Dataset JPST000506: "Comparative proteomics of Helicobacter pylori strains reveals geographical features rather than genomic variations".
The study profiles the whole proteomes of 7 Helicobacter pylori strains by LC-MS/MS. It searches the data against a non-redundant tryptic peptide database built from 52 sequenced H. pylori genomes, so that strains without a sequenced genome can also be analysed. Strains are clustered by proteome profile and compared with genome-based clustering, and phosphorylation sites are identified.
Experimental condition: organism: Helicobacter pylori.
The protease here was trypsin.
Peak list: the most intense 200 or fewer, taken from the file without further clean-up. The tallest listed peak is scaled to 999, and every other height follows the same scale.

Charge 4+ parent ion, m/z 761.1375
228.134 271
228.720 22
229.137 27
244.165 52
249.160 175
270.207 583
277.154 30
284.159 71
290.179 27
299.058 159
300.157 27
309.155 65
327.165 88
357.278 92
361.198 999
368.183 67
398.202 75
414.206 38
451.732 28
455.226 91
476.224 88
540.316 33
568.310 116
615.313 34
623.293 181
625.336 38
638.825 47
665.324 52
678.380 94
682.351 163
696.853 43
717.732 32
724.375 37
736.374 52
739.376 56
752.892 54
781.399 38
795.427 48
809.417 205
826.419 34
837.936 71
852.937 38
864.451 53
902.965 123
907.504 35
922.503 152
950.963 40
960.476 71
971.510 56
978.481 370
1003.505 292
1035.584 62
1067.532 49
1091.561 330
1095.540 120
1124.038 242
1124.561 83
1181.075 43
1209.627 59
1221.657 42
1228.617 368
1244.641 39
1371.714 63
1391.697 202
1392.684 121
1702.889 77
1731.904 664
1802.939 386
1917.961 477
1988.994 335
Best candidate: NIPTQAGLGGGSADAGGLLYHLNQIFDWR
Certainty: very high, 99%
Competing matches: nothing close
Mods: none | Intensity explained: 70% | Measured neutral mass: 3040.521 Da
Peak annotations: 361.198 (y2+), 476.224 (y3+), 623.293 (y4+), 736.374 (y5+), 864.451 (y6+), 978.481 (y7+), 1091.561 (y8+), 1228.617 (y9+), 1391.697 (y10+), 752.892 (y11++), 809.417 (y12++), 837.936 (y13++), 1731.904 (y14+), 1802.939 (y15+), 1917.961 (y16+), 1988.994 (y17+), 1095.540 (y20++), 1124.038 (y21++), 1244.641 (y24++), 228.134 (b2+), 625.336 (b6+), 682.351 (b7+), 795.427 (b8+), 1124.561 (b13+), 960.476 (y7-H2O+), 950.963 (y16-NH3++), 665.324 (b7-NH3+), 249.160 (int(LY-CO)), 277.154 (int(LY)), 309.155 (int(PTQ-H2O)), 327.165 (int(PTQ)), 398.202 (int(PTQA)), 455.226 (int(PTQAG)), 568.310 (int(PTQAGL)), 229.137 (b2+ 13C)